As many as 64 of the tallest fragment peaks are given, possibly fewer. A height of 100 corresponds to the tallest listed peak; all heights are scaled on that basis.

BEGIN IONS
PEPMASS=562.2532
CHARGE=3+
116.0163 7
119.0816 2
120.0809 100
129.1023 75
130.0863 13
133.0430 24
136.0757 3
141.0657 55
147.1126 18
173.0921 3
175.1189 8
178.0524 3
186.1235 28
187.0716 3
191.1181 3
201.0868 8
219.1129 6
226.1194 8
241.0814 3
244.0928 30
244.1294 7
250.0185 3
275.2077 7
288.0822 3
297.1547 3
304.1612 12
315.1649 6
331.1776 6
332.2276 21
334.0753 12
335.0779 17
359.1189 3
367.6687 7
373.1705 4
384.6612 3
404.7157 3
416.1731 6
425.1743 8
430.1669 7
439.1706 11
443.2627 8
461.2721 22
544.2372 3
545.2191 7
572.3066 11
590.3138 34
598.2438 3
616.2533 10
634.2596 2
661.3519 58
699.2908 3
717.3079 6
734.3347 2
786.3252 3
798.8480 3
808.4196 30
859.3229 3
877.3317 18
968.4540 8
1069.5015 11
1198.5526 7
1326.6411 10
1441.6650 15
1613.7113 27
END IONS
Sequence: [+57.0215]-ADDKETC[+57.0215]FAEEGKK, 85%
Chemical formula: C69H109N19O28S | Precursor mass error: -1.9 ppm | Explained intensity: 76% | Backbone bonds with an ion: 12 of 13 | Protein match: Albumin (ALB, P02768) | Location: 585-598 | Measured neutral mass: 1683.738 Da | Stretches of unproven order: A1-D2
Peak annotations:
147.1126: y1
275.2077: y2
332.2276: y3
461.2721: y4
590.3138: y5
661.3519: y6
331.1776: y6 2+
808.4196: y7
404.7157: y7 2+
968.4540: y8
1069.5015: y9
1198.5526: y10
1326.6411: y11
1441.6650: y12
244.0928: b2
359.1189: b3
616.2533: b5
717.3079: b6
877.3317: b7
439.1706: b7 2+
129.1023: y1-H2O
130.0863: y1-NH3
443.2627: y4-H2O
572.3066: y5-H2O
598.2438: b5-H2O
699.2908: b6-H2O
859.3229: b7-H2O
430.1669: b7-H2O 2+
173.0921: int(AE-CO)
186.1235: int(GK)
187.0716: int(EG)
191.1181: int(FA-CO)
201.0868: int(AE)
219.1129: int(FA)
244.1294: int(DK)
297.1547: int(EGK-H2O)
315.1649: int(EGK)
373.1705: int(DKE)
120.0809: immonium F
133.0430: immonium C(cam)

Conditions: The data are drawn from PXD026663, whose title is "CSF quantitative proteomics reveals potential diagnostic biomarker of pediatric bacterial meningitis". The sample derives from Homo sapiens. Digestion was done with trypsin. Acquisition was done on Q Exactive. Where isotope peaks gave a fragment's charge, it was converted to its singly charged m/z.